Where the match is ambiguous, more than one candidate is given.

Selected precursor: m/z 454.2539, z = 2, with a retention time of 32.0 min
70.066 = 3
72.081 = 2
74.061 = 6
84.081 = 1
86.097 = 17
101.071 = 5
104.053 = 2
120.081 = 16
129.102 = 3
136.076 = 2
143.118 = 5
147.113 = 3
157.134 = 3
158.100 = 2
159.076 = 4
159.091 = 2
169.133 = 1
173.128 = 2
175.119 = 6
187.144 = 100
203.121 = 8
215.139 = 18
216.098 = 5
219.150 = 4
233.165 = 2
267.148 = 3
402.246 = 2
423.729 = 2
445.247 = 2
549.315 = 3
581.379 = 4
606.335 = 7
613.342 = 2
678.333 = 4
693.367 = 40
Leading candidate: TLSGFNLR (99%)
Chemical formula: C40H66N12O12 | Calculated monoisotopic mass: 906.4923 Da | Mass error: +1.0 ppm | Matched intensity: 75% | Backbone bonds with an ion: 5 of 7 | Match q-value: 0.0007 | Taxon: Psylliodes chrysocephalus | Precursor neutral mass: 906.493 Da | Order not fixed by the main ion series: T1-L2, N6-L7
Ion assignments: 175.119 is y1, 402.246 is y3, 549.315 is y4, 606.335 is y5, 693.367 is y6, 215.139 is b2, 74.061 is a1, 187.144 is a2, 445.247 is parent-H2O++, 86.097 is imm L/I, 120.081 is imm F

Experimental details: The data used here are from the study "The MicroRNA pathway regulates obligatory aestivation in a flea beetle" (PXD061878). This sample is of Psylliodes chrysocephalus origin. For digestion, trypsin was used. Instrument: Q Exactive, HCD.